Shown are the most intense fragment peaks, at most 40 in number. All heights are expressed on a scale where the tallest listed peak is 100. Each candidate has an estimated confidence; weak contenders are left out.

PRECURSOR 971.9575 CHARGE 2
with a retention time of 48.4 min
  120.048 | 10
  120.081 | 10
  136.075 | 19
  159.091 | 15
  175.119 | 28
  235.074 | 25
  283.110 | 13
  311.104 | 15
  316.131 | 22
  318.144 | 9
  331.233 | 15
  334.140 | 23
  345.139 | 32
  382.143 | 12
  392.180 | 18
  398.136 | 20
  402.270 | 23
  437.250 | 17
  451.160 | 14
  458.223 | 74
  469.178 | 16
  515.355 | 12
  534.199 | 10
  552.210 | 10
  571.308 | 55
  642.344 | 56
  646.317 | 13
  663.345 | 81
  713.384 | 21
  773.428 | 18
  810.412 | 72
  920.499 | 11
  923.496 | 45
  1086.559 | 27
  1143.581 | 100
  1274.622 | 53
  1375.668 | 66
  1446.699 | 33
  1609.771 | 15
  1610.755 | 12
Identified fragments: 1143.581 y9; 663.345 y5; 810.412 y6; 1375.668 y11; 1274.622 y10; 923.496 y7; 1446.699 y12; 175.119 y1; 1086.559 y8; 235.074 int(SM(+15.99)); 334.140 b3; 316.131 b3-18; 398.136 int(SM(+15.99)Y); 136.075 Y immonium; 392.180 int(EYV); 437.250 y3; 469.178 int(SM(+15.99)YA); 311.104 int(M(+15.99)Y); 1609.771 y13; 646.317 y5-17; 283.110 int(M(+15.99)Y-28); 382.143 int(M(+15.99)YA); 120.081 F immonium
Matches: {"VSM(+15.99)YATMGYIFPEYVR": 0.99}
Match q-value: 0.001 | From protein: Uncharacterized protein (PCOR1329_LOCUS16203, A0ABN9R5W7) | Residues: 1196-1211 | Neutral mass: 1941.900 Da | Residues whose order the peaks leave open: V1-M3, P12-E13, Y14-V15

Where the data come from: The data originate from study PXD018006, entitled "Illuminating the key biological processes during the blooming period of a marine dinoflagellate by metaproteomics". The specimen is from Prorocentrum donghaiense. Conditions of this sample: material: cells (field phytoplankton); setting: coastal sea, dinoflagellate bloom area; extract: tryptic peptides, high-pH reversed-phase fraction. Digestion: trypsin. MS/MS on Q Exactive HF, fragmentation by HCD.